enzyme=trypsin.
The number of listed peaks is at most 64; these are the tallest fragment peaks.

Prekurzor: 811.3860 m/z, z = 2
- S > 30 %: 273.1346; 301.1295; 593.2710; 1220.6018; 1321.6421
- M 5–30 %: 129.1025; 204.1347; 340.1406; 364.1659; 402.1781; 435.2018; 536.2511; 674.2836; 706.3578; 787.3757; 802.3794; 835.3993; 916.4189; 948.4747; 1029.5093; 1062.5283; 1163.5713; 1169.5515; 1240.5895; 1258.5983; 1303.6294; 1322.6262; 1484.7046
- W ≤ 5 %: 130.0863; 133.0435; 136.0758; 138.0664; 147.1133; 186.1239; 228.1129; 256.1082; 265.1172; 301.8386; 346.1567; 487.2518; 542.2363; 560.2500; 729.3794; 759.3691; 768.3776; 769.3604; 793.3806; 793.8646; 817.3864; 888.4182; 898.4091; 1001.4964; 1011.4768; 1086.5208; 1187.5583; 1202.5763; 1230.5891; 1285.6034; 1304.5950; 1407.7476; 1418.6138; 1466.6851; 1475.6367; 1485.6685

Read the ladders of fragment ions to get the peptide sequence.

Precursor neutral mass is 1620.757 Da (m/z 811.3860, charge state 2+).

y ions: C-terminus first, starting mass water plus a proton (19.018):
y1 147.1133: +128.0955 = K
y2 204.1347: +57.0214 = G
y3 364.1659: +160.0312 = C(+57.02)
y4 435.2018: +71.0359 = A
y5 536.2511: +101.0493 = T
y6 593.2710: +57.0199 = G
y7 706.3578: +113.0868 = L/I
y8 835.3993: +129.0415 = E
y9 948.4747: +113.0754 = L/I
y10 1062.5283: +114.0536 = N
y11 1163.5713: +101.0430 = T
y12 1220.6018: +57.0305 = G
y13 1321.6421: +101.0403 = T
y14 1484.7046: +163.0625 = Y
Last y ion to whole peptide (MH+): 137.06 = H

The b ladder begins at 1.007 (a proton) and is read from the N-terminus:
b2 301.1295: +300.1222 = possibly H + Y, or N + W
b3 402.1781: +101.0486 = T
b5 560.2500: +158.0719 = possibly A + S, or G + T
b6 674.2836: +114.0336 = N
b7 787.3757: +113.0921 = L/I
b8 916.4189: +129.0432 = E
b9 1029.5093: +113.0904 = L/I
b10 1086.5208: +57.0115 = G
b11 1187.5583: +101.0375 = T
b12 1258.5983: +71.0400 = A
The gap from the last b ion to the whole peptide (MH+, less water) is 345.16, which corresponds to an open gap

With a calculated mass of 1620.757 Da, HYTGTNIELGTAC(+57.02)GK is the matched peptide. The ladders do not distinguish L from I.

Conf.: 0.99
Marked peaks: 129.10 y1-H2O, 130.09 y1-NH3, 133.04 imm. C(cam), 136.08 imm. Y, 147.11 y1, 186.12 y2-H2O, 204.13 y2, 265.12 int(YT), 273.13 a2, 301.13 b2, 346.16 y3-H2O, 364.17 y3, 402.18 b3, 435.20 y4, 536.25 y5, 542.24 b5-H2O, 560.25 b5, 593.27 y6, 674.28 b6, 706.36 y7, 769.36 b7-H2O, 787.38 b7, 802.38 prec-H2O(2+), 817.39 y8-H2O, 835.40 y8, 888.42 a8, 898.41 b8-H2O, 916.42 b8, 948.47 y9, 1011.48 b9-H2O, 1029.51 b9, 1062.53 y10, 1086.52 b10, 1163.57 y11, 1169.55 b11-H2O, 1187.56 b11, 1202.58 y12-H2O, 1220.60 y12, 1240.59 b12-H2O, 1258.60 b12, 1303.63 y13-H2O, 1321.64 y13, 1466.69 y14-H2O, 1484.70 y14